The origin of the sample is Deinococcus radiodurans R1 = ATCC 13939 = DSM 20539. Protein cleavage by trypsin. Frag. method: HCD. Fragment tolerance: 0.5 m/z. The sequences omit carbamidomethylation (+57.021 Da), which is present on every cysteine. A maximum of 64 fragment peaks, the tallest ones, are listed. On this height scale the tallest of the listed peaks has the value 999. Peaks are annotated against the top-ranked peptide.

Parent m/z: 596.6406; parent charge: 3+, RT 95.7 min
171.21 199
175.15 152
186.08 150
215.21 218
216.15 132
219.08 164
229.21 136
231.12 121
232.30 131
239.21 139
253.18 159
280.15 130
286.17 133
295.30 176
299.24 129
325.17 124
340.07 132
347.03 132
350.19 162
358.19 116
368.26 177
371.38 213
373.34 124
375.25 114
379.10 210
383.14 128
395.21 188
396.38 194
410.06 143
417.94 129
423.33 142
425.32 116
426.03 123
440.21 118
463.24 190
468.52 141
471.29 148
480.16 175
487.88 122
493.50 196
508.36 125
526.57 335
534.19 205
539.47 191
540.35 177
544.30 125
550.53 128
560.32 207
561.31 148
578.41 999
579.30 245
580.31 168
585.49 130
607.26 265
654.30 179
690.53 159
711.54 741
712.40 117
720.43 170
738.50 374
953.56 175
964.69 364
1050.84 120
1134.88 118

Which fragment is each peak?
175.15 [y1 +R], 232.30 [y2 +G], 654.30 [y5 +QFF], 711.54 [y6 +G], 953.56 [y8 +EI], 1050.84 [y9 +P], 286.17 [b3 +ALT], 738.50 [b7], 964.69 [b9 +PE], 539.47 [b10²⁺ +I], 1134.88 [b11 +G], 215.21 [y2-NH3], 508.36 [y4-H2O], 720.43 [b7-H2O], 712.40 [y6 13C]

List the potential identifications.
ALTDHSLPEIGQFFGR 0.99

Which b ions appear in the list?
b3, b7, b9, b10 and b11.

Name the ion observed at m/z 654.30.
It is y5 at m/z 654.30: the last 5 residues (QFFGR), charge 1+.

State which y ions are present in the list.
y1, y2, y5, y6, y8 and y9.

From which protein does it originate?
Chromosomal replication initiator protein DnaA (dnaA, Q9RYE7), residues 407 to 422.